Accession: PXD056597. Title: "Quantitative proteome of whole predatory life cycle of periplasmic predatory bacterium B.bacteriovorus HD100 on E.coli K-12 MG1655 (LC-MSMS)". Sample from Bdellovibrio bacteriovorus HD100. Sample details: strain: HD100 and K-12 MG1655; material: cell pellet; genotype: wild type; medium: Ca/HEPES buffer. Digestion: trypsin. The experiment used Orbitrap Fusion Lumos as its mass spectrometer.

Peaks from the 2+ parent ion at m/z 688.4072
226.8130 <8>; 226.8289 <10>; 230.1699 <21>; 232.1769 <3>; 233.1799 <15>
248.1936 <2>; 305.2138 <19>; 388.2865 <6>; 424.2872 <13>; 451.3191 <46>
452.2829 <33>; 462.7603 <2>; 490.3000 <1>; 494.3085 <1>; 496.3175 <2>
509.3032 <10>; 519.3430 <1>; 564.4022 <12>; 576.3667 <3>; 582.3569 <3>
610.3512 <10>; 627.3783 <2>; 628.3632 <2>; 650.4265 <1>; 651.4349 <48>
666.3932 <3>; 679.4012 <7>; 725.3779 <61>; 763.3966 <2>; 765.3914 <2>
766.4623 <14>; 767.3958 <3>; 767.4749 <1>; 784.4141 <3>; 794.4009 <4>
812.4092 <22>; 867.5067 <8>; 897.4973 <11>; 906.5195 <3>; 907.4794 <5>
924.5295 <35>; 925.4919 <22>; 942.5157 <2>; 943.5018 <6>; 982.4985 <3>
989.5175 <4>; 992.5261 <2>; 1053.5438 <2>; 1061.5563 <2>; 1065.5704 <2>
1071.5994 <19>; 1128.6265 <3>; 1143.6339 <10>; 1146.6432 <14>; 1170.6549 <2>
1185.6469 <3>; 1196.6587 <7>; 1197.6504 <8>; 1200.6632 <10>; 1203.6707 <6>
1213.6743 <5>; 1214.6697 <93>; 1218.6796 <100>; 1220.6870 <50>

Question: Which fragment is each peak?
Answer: 451.3191 (y1 +K[TMTpro]); 564.4022 (y2 +L); 651.4349 (y3 +S); 766.4623 (y4 +D); 867.5067 (y5 +T); 924.5295 (y6 +G); 452.2829 (b1 +[TMTpro]-F); 509.3032 (b2 +G); 610.3512 (b3 +T); 725.3779 (b4 +D); 812.4092 (b5 +S); 925.4919 (b6 +L); 906.5195 (y6-H2O); 794.4009 (b5-H2O); 907.4794 (b6-H2O); 424.2872 (a1); 582.3569 (a3); 784.4141 (a5); 897.4973 (a6); 679.4012 (precursor-H2O++); 305.2138 (intact tag)

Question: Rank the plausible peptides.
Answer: [TMTpro]-FGTDSLK[TMTpro]
Reliability: high
Runners-up: none